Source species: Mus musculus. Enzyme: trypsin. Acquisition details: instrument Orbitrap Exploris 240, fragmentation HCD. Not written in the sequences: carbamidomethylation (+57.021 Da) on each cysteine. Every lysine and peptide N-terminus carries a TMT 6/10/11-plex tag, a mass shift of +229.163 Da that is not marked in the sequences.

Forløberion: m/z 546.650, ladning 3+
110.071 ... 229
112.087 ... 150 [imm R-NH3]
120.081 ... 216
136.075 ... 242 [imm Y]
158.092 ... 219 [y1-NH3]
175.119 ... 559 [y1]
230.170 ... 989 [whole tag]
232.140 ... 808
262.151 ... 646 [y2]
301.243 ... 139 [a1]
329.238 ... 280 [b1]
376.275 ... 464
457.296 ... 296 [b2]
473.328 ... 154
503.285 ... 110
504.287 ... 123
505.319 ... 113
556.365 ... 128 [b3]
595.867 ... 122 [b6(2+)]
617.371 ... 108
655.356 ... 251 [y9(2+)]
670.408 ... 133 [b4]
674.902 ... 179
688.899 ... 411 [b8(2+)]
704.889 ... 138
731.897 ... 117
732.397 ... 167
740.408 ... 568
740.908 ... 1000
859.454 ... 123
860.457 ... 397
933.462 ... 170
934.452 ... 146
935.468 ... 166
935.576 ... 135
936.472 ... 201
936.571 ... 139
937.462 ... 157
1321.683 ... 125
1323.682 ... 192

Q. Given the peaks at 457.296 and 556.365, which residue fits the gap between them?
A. The spacing of 99.069 matches valine (V), whose residue mass is 99.068.

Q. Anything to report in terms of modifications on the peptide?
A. Negative.

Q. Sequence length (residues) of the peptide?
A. It contains 10 residues.

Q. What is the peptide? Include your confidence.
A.
1) VQVNYKGESR, 0.99

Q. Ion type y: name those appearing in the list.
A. y1, y2 and y9.

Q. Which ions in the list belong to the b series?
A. b1, b2, b3, b4, b6 and b8.

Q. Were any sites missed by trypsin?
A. Missed after K6; count 1.